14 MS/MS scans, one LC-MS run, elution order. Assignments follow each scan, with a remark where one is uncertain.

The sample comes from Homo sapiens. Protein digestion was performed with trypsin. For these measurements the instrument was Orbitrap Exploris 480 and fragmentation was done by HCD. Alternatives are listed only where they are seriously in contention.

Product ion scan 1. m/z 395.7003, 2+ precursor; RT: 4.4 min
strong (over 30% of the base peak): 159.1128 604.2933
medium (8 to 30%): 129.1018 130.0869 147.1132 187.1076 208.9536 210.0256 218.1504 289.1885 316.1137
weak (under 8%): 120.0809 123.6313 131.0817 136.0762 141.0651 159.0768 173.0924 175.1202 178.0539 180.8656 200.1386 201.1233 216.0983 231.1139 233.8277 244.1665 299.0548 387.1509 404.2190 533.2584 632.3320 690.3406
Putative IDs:
  SVAEDAAK 0.99
Elemental formula: C32H55N9O14 | Neutral mass: 789.386 Da | Stretches of unproven order: S1-V2
Assigned peaks:
147.11 y1
218.15 y2
289.19 y3
404.22 y4
533.26 y5
604.29 y6
187.11 b2
129.10 y1-H2O
130.09 y1-NH3
200.14 y2-H2O
201.12 y2-NH3
159.11 a2
316.11 AED internal
387.15 AEDA internal

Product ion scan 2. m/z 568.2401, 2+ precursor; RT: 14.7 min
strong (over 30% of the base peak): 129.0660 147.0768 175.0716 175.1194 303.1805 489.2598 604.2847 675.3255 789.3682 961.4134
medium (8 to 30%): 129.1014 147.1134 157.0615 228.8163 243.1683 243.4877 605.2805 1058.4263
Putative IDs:
  SSGDNADWQR 0.99
Elemental formula: C45H66N16O19 | Neutral mass: 1134.466 Da | Stretches of unproven order: G3-D4
Assigned peaks:
175.12 y1
303.18 y2
489.26 y3
604.28 y4
675.33 y5
789.37 y6
961.41 y8
175.07 b2
157.06 b2-H2O
147.08 a2

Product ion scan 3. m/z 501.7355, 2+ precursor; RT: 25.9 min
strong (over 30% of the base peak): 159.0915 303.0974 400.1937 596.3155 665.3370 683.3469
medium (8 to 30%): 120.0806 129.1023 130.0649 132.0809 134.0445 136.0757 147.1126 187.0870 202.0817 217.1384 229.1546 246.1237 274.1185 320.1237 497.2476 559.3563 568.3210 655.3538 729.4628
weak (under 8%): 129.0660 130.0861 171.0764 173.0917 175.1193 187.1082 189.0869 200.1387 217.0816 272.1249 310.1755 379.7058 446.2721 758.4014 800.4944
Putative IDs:
  RQDPVSWD 0.98
Elemental formula: C43H63N13O15 | Neutral mass: 1001.456 Da | Stretches of unproven order: R1-D3
Assigned peaks:
134.04 y1
320.12 y2
400.19 b3
497.25 b4
596.32 b5
683.35 b6
665.34 b6-H2O
568.32 a5
655.35 a6
187.11 VS internal
246.12 SW-CO internal
274.12 SW internal
159.09 imm. W

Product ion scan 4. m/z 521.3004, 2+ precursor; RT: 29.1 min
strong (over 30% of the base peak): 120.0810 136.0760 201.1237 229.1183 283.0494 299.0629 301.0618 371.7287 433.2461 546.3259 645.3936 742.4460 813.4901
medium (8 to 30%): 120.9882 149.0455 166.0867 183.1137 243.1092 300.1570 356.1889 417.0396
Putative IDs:
  LDAPVLSQAK 0.99
Elemental formula: C46H80N12O15 | Neutral mass: 1040.586 Da | Stretches of unproven order: L1-D2, S7-K10
Assigned peaks:
433.25 y4
546.33 y5
645.39 y6
742.45 y7
371.73 y7^2
813.49 y8
229.12 b2
300.16 b3
201.12 a2

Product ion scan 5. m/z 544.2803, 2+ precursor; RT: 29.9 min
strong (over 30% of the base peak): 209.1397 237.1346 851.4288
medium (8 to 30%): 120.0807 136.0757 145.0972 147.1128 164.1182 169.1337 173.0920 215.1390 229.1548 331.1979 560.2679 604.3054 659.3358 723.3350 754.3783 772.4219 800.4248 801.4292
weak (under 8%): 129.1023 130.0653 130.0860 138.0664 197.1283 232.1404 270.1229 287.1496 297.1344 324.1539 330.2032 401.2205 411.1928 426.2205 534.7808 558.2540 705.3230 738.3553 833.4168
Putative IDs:
  HVPPESFFK 0.45
Neutral mass: 1086.546 Da
Assigned peaks:
147.11 y1
754.38 y6
851.43 y7
426.22 y7^2
237.13 b2
129.10 y1-H2O
130.09 y1-NH3
833.42 y7-H2O
209.14 a2
169.13 VP-CO internal
197.13 VP internal
324.15 PPE internal
558.25 PPESF internal
705.32 PPESFF internal
120.08 imm. F

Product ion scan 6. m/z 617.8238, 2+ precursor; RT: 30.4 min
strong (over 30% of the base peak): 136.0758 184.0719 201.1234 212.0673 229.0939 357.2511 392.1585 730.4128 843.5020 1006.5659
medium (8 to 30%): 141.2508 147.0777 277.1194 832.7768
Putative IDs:
  NNYITGTNPLK 0.90
Elemental formula: C54H87N15O18 | Neutral mass: 1233.633 Da | Stretches of unproven order: T5-N8, P9-K11
Assigned peaks:
357.25 y3
730.41 y7
843.50 y8
1006.57 y9
229.09 b2
392.16 b3
212.07 b2-NH3
136.08 imm. Y

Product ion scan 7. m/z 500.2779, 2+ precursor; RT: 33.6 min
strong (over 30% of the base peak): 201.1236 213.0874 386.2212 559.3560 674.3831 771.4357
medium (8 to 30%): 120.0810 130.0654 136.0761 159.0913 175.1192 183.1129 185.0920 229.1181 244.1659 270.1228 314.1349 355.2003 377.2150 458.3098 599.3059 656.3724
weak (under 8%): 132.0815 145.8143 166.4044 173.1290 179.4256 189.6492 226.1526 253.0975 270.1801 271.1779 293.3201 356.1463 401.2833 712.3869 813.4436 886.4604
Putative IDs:
  LDPDTGLLR 0.99
Elemental formula: C43H74N12O15 | Neutral mass: 998.541 Da | Stretches of unproven order: none
Assigned peaks:
175.12 y1
401.28 y3
458.31 y4
559.36 y5
674.38 y6
771.44 y7
386.22 y7^2
886.46 y8
229.12 b2
271.18 y2-NH3
656.37 y6-H2O
377.22 y7-H2O^2
201.12 a2
185.09 DP-CO internal
213.09 DP internal
314.13 PDT internal

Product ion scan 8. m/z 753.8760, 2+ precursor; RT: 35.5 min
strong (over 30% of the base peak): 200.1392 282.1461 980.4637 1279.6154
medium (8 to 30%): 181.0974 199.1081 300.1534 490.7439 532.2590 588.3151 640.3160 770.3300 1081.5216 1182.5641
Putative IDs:
  NIPTTPISTYEDR 0.90
Elemental formula: C65H103N17O24 | Neutral mass: 1505.737 Da | Stretches of unproven order: N1-I2, P6-I7, S8-R13
Assigned peaks:
770.33 y6
980.46 y8
490.74 y8^2
1081.52 y9
1182.56 y10
1279.62 y11
640.32 y11^2
532.26 y9-H2O^2
200.14 a2
181.10 PT-H2O internal
199.11 PT internal
282.15 PTT-H2O internal
300.15 PTT internal

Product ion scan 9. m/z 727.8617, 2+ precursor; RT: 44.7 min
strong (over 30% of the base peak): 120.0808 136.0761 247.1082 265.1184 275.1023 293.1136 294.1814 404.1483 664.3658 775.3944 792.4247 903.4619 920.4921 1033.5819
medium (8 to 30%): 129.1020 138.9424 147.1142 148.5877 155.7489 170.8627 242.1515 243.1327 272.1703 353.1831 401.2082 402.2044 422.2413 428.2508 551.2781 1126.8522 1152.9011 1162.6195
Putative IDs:
  EYELQQLEQFK 0.99
Elemental formula: C66H99N15O22 | Neutral mass: 1453.709 Da | Stretches of unproven order: E1-Y2
Assigned peaks:
147.11 y1
294.18 y2
422.24 y3
551.28 y4
664.37 y5
792.42 y6
920.49 y7
1033.58 y8
1162.62 y9
293.11 b2
129.10 y1-H2O
775.39 y6-NH3
903.46 y7-NH3
275.10 b2-H2O
404.15 b3-H2O
265.12 a2
242.15 LQ internal
243.13 EL internal
120.08 imm. F
136.08 imm. Y

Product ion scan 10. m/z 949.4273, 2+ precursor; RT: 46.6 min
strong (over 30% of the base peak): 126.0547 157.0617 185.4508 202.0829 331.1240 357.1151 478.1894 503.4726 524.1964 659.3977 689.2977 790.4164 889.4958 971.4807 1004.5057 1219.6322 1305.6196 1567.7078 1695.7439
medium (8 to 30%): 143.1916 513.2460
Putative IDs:
  SNEFDSDVDVGDLQMVK 0.90
Elemental formula: C79H124N20O32S | Neutral mass: 1896.840 Da | Stretches of unproven order: S1-N2, S6-V8, G11-K17
Assigned peaks:
790.42 y7
889.50 y8
1004.51 y9
1305.62 y12
1567.71 y14
202.08 b2
331.12 b3
478.19 b4

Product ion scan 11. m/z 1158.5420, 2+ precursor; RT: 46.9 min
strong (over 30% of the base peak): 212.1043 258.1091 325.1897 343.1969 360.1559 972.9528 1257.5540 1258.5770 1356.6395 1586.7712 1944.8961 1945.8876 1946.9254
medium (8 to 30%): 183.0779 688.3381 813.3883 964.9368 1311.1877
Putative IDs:
  EAGIPFDTQVTDIDYMEDKK as its M+1 isotope 0.90
Elemental formula: C101H155N23O37S | Neutral mass: 2315.069 Da (M+1 peak) | Stretches of unproven order: E1-G3, P5-Q9, V10-D14, Y15-K20
Assigned peaks:
813.39 y6
1356.64 y11
1944.90 y16
972.95 y16^2
258.11 b3
183.08 b2-H2O
360.16 PFD internal
1945.89 y16 13C

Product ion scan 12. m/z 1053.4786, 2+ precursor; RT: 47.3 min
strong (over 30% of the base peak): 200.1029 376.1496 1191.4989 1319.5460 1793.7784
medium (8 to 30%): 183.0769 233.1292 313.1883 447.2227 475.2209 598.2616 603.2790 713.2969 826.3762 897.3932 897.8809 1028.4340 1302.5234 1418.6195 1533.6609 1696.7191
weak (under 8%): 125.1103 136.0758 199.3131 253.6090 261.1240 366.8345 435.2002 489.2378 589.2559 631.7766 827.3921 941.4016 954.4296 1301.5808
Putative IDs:
  AQIPYDVQYSDIDYMER 0.99
Elemental formula: C93H136N22O32S | Neutral mass: 2104.943 Da | Stretches of unproven order: A1-Q2, M15-R17
Assigned peaks:
435.20 y3
598.26 y4
713.30 y5
826.38 y6
941.40 y7
1028.43 y8
1191.50 y9
1319.55 y10
1418.62 y11
1533.66 y12
1696.72 y13
1793.78 y14
897.39 y14^2
200.10 b2
313.19 b3
1302.52 y10-NH3
183.08 b2-NH3
233.13 PY-CO internal
261.12 PY internal
376.15 PYD internal
475.22 PYDV internal
489.24 IPYD internal
603.28 PYDVQ internal
136.08 imm. Y

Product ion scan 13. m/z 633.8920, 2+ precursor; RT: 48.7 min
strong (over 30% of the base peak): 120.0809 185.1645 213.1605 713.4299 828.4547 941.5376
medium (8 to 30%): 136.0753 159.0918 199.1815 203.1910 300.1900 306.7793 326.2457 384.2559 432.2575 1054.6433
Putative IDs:
  VIILDPAISIGR 0.90
Elemental formula: C58H103N15O16 | Neutral mass: 1265.769 Da | Stretches of unproven order: V1-I2, P6-I8, S9-R12
Assigned peaks:
432.26 y4
713.43 y7
828.45 y8
941.54 y9
1054.64 y10
213.16 b2
326.25 b3
185.16 a2

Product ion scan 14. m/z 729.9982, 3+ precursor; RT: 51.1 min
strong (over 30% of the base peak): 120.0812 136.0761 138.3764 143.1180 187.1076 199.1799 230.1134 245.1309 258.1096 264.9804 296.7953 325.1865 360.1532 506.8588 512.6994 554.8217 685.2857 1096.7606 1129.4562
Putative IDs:
  EAGIPFDTQVTDIDYMEDK as its M+1 isotope 0.60
Neutral mass: 2186.973 Da (M+1 peak)
Assigned peaks:
685.29 y5
1129.46 y9
258.11 b3
230.11 a3
360.15 PFD internal
120.08 imm. F
136.08 imm. Y